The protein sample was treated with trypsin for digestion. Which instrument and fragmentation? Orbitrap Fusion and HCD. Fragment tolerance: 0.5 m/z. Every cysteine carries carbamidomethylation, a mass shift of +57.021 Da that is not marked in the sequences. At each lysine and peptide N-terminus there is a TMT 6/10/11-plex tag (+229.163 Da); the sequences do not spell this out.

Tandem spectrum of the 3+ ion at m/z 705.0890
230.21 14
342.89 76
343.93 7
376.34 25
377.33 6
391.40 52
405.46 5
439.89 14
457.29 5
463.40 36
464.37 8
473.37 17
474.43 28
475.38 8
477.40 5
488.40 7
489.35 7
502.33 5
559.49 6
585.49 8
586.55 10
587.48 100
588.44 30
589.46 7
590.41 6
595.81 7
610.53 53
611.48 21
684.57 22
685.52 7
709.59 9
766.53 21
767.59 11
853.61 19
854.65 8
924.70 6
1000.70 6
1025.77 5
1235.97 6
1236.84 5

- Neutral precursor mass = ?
  Mass (neutral) 2112.245 Da, computed as (m/z − 1.00728) × 3.

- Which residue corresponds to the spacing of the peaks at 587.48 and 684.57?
  The residue mass of proline (P) is 97.05, which matches the gap of 97.09.

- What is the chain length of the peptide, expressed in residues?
  Length: 16 residues.

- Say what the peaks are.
  b4^2 = 342.89; y1 = 376.34; y1+i = 377.33; b5^2 = 391.40; b6^2 = 439.89; y2 = 463.40; y2+i = 464.37; b2 = 474.43; b2+i = 475.38; b7^2 = 488.40; a3 = 559.49; b9-18^2 = 586.55; b3 = 587.48; b3+i = 588.44; y3 = 610.53; y3+i = 611.48; b4 = 684.57; b4+i = 685.52; y4 = 709.59; y5 = 766.53; y5+i = 767.59; y6 = 853.61; y6+i = 854.65; y7 = 924.70; y8 = 1025.77; y10 = 1235.97; y10+i = 1236.84

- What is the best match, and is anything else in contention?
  {"LMLPPPPLTASGVFSK": "very high"}

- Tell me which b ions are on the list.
  b2, b3, b4, b5, b6 and b7.